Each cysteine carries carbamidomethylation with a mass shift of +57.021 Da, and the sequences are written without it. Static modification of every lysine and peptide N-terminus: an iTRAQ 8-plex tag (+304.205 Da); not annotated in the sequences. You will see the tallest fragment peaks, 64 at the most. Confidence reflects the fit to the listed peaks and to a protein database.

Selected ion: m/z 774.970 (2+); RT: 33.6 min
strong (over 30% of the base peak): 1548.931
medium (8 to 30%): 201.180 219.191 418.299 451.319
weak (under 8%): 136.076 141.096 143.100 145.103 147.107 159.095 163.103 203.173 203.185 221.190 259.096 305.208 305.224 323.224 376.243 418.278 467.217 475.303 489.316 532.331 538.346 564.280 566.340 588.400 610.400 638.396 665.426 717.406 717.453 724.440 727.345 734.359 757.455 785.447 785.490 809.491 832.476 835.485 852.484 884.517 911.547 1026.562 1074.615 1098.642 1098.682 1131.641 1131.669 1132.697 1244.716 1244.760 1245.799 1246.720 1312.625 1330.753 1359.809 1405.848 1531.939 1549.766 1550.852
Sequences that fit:
#1 LGYFVVDK 0.99
Mods: only the fixed ones; Theoretical neutral mass: 1547.9173 Da; Intensity explained: 43%; Cleavages seen: 7 of 7; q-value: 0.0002
Assignments:
y1 451.319
y2 566.340
y3 665.426
y5 911.547
y6 1074.615
y7 1131.641
b1 418.299
b4 785.447
b5 884.517
a4 757.455
precursor 1548.931
Y immonium 136.076

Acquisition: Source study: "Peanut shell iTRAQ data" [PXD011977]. The sample comes from Arachis hypogaea. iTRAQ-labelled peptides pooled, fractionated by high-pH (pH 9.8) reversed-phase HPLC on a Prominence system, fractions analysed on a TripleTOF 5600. Sample details: run type: fraction series; material: shell; extract: high-pH reversed-phase peptide fraction; itraq channels: mixed treatment conditions. Peptides were produced with trypsin as the protease. The peptides were measured on TripleTOF 5600.